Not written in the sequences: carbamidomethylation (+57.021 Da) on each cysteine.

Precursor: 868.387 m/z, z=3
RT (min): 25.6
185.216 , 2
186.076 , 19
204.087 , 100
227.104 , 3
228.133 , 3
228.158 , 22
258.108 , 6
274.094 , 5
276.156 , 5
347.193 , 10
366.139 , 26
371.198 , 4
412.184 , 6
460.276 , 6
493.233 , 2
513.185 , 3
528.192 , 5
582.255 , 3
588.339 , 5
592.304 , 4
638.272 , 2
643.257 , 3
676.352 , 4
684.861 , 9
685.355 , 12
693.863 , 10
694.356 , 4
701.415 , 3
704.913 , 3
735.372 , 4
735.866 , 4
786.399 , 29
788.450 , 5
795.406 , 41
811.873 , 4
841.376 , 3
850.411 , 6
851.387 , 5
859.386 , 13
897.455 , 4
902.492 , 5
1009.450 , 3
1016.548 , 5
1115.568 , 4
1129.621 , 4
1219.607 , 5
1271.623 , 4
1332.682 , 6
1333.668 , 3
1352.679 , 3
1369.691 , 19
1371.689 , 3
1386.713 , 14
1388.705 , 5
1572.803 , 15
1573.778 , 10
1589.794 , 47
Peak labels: 276.156 = y2+ +EK, 347.193 = y3+ +A, 460.276 = y4+ +L, 588.339 = y5+ +Q, 701.415 = y6+ +L, 788.450 = y7+ +S, 902.492 = y8+ +N, 1016.548 = y9+ +N, 1129.621 = y10+ +L, 258.108 = b2+ +QE, 371.198 = b3+ +L, 582.255 = b5-NH3+, 186.076 = oxonium HexNAc-H2O, 204.087 = oxonium HexNAc, 366.139 = oxonium HexHexNAc, 528.192 = oxonium Hex2HexNAc, 693.863 = Y0++, 795.406 = Y1++, 1386.713 = Y0+, 1589.794 = Y1+, 228.133 = internal LN
ID: QELNNSLQLAEK carrying about 1216 Da of N-glycan of unsettled composition [fairly high, 90%]

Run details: Source species: Equus caballus. Sample details: material: seminal plasma. Proteins were digested with trypsin. Spectra were acquired by HCD fragmentation; the instrument was Q Exactive HF.